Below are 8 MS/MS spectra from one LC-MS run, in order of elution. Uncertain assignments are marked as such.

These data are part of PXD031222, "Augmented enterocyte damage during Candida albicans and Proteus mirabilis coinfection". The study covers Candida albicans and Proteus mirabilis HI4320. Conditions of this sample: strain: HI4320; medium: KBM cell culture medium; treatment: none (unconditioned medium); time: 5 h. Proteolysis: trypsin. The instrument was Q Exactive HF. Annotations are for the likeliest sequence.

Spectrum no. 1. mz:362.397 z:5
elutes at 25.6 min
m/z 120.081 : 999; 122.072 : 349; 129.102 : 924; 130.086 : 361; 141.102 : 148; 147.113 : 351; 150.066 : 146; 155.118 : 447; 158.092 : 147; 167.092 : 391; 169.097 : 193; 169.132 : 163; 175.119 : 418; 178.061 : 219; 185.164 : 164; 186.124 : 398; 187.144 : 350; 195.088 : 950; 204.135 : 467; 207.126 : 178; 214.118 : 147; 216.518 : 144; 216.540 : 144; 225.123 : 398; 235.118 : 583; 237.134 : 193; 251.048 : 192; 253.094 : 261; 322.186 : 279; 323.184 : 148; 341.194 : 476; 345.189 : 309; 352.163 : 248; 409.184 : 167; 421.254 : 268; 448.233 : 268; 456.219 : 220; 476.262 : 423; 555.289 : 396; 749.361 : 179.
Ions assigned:
ion	m/z
y1-H2O	129.10
y3	341.19
y2	204.14
b4	476.26
y2-H2O	186.12
b2-NH3	225.12
y5	555.29
y1-NH3	130.09
y1	147.11
b6^2	345.19
int(PHVN)	448.23
int(HVD)	352.16
y4	456.22
y7	749.36
int(GHVD)	409.18
y3-H2O	323.18
Match: [Delta:H(2)C(2)]-SKPHVNVGTIGHVDHGK
Confidence: probable
Modified residues: an acetaldehyde adduct on the N-terminus
Neutral mass: 1806.949 Da
Order not shown by the fragments: S1-H4, V5-N6, V7-I10, G11-H12

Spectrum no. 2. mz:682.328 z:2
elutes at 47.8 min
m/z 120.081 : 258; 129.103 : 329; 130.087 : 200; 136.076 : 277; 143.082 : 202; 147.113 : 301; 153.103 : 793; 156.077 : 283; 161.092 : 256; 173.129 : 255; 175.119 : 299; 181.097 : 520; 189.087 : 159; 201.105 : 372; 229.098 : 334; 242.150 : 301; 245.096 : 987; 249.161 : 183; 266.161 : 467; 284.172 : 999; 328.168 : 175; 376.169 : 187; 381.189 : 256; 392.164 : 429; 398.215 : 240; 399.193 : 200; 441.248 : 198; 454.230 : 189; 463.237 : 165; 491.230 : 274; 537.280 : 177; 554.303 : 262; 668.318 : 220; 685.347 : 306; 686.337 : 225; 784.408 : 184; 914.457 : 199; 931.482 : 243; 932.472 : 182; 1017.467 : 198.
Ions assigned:
ion	m/z
y2	284.17
y2-H2O	266.16
int(PM[Oxidation]F)	392.16
y1-H2O	129.10
y6	685.35
y1	147.11
int(PM[Oxidation]FV)	491.23
y5	554.30
imm F	120.08
a2	161.09
y3-NH3	381.19
y8	931.48
y3	398.22
y6-NH3	668.32
y1-NH3	130.09
y8-NH3	914.46
y7	784.41
y5-NH3	537.28
b2	189.09
Match: STPM[Oxidation]FVMGVNHK
Confidence: secure
Modified residues: oxidation on M4
Neutral mass: 1362.641 Da
Order not shown by the fragments: S1-T2, P3-M4, G8-V9

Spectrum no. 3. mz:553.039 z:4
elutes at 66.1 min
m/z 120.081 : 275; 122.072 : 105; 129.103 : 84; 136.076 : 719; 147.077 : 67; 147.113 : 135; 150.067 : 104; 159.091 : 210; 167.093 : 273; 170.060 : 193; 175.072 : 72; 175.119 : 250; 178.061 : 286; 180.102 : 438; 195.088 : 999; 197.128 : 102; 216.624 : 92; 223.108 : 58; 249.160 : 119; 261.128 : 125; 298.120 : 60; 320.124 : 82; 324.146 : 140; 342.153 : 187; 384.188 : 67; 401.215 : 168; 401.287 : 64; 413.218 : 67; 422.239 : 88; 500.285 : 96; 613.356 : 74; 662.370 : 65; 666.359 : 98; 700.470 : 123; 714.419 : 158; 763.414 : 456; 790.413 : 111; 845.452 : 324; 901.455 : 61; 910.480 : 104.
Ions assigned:
ion	m/z
imm Y	136.08
y1	175.12
y6	700.47
b3-H2O	320.12
b2	175.07
a2	147.08
y3	401.29
Match: SSYIGGEGHNLQEHSVILIR
Confidence: uncertain
Neutral mass: 2208.127 Da

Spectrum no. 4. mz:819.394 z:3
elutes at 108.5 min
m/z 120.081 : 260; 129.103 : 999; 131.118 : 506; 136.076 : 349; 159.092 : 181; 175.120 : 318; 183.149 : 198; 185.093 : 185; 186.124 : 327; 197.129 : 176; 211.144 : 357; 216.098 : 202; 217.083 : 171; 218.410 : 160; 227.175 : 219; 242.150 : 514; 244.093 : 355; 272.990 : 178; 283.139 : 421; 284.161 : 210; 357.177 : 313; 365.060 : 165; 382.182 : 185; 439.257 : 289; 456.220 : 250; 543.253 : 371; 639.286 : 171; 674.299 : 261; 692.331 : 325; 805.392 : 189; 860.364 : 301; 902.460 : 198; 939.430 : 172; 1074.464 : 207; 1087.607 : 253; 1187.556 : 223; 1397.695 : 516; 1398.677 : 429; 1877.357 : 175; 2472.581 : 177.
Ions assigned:
ion	m/z
y1-H2O	129.10
y12	1397.70
b2	242.15
y5	543.25
b3	357.18
y7	860.36
int(PLLD)	439.26
y6	674.30
y4	456.22
y10	1187.56
y9	1074.46
imm W	159.09
Match: IQDSVSEDGKPLLDVWMSHGDK
Confidence: probable
Modified residues: none
Neutral mass: 2455.160 Da
Order not shown by the fragments: I1-Q2, S4-K10, P11-L12, D14-V15, H19-K22

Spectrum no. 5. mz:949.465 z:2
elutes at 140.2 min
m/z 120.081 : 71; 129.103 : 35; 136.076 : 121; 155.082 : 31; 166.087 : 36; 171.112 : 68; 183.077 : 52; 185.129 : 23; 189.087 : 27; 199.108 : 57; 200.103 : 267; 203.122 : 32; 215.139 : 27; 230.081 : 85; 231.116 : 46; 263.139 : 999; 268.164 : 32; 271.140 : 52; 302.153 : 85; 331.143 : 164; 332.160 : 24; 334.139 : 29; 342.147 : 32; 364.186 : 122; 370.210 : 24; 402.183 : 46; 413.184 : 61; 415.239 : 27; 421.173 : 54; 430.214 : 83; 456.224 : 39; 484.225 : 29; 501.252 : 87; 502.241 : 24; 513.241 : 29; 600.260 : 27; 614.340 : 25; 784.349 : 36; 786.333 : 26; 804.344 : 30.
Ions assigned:
ion	m/z
y2	263.14
b2	200.10
b3	331.14
y3	364.19
b5	501.25
int(MVA)	302.15
b4	430.21
imm F	120.08
int(VA)	171.11
b4-NH3	413.18
int(TP)	199.11
b2-NH3	183.08
int(MV)	231.12
y1	166.09
int(MV-CO)	203.12
b5-NH3	484.23
int(MVAI)	415.24
int(TS)	189.09
int(IT)	215.14
b6	614.34
int(AI)	185.13
Match: AQMVAITTTSGTGSEVTPF
Confidence: probable
Modified residues: none
Neutral mass: 1896.915 Da
Order not shown by the fragments: A1-Q2, T7-V16

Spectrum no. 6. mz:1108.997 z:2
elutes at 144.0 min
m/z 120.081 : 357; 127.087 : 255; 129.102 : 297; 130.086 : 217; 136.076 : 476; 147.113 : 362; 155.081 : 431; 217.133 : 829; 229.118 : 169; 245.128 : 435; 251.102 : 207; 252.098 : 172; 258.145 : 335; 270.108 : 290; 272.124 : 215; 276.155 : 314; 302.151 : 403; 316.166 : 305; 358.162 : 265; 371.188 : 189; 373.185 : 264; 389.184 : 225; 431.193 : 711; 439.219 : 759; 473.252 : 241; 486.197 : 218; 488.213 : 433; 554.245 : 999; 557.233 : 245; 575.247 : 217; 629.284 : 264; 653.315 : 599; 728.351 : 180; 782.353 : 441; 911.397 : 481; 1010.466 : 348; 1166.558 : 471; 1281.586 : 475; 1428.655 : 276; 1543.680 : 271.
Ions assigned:
ion	m/z
y4	554.25
int(PF-CO)	217.13
y3	439.22
int(PFAD)	431.19
y5	653.32
y7	911.40
imm Y	136.08
y11	1281.59
y10	1166.56
y6	782.35
int(PF)	245.13
int(GP)	155.08
int(GPF)	302.15
y1	147.11
imm F	120.08
y8	1010.47
y2-H2O	258.15
y2	276.16
int(PFA)	316.17
y1-H2O	129.10
int(DGP)	270.11
y12	1428.66
y13	1543.68
int(VEE)	358.16
int(GPFA)	373.19
int(GP-CO)	127.09
y1-NH3	130.09
int(N[Deamidated]GV)	272.12
int(VE)	229.12
Match: VSDGPFADFN[Deamidated]GVVEEVDYEK
Confidence: secure
Modified residues: deamidation on N10
Neutral mass: 2215.979 Da
Order not shown by the fragments: V1-A7, G11-V12

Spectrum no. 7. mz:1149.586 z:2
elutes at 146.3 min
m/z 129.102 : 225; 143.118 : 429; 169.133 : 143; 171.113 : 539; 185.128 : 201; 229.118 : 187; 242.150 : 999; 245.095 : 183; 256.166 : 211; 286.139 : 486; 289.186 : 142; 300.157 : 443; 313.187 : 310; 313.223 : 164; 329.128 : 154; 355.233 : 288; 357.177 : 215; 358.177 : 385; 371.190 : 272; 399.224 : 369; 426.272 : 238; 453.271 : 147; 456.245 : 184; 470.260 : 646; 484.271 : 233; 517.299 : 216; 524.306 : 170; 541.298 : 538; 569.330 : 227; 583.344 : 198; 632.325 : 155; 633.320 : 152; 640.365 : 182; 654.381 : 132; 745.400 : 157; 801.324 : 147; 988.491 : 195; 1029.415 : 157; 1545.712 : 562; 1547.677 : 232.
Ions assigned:
ion	m/z
b3	242.15
y14	1545.71
b2	171.11
int(AVD)	286.14
int(DIA)	300.16
a2	143.12
int(AVDI)	399.22
int(LDAA)	371.19
b6	569.33
y1-H2O	129.10
y5	517.30
int(NEL)	357.18
y9	988.49
b5	456.25
b7	640.37
y7	745.40
y6	632.33
int(PC[Carbamidomethyl]A)	329.13
y3	289.19
Match: AVAVDIALPC[Carbamidomethyl]ATQNELDLDAAK
Confidence: secure
Modified residues: carbamidomethylation on C10
Neutral mass: 2297.157 Da
Order not shown by the fragments: A1-V2, V4-D5, P9-Q13, N14-E15, L18-D19, A20-K22

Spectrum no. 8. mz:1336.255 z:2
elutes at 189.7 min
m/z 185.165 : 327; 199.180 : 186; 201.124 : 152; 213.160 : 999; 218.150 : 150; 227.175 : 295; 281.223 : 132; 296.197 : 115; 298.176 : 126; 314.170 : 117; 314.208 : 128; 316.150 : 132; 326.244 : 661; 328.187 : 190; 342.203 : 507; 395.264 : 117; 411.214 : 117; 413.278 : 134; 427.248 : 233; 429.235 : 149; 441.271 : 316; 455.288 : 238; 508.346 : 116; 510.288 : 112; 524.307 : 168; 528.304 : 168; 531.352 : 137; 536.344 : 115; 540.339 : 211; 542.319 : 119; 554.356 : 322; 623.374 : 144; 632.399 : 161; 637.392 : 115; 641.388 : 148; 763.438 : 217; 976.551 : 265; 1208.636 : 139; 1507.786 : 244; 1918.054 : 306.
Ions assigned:
ion	m/z
b2	213.16
b3	326.24
int(LLD)	342.20
a2	185.17
b5	554.36
int(LLDV)	441.27
y19	1918.05
int(LL)	227.18
y10	976.55
y15	1507.79
int(LLLD)	455.29
y7	763.44
int(LDV)	328.19
int(LL-CO)	199.18
y6	632.40
y2-NH3	201.12
y2	218.15
int(LDVT)	429.24
y12	1208.64
y5	531.35
int(DVT)	316.15
y3-NH3	314.21
int(VTP)	298.18
b5-H2O	536.34
Match: VLLLDVTPLSLGIETMGGVMTSLIAK
Confidence: probable
Modified residues: none
Neutral mass: 2670.495 Da
Order not shown by the fragments: V1-L2, L4-D5, V6-T7, P8-L11, G12-E14, T15-M16, G17-V19, S22-I24, A25-K26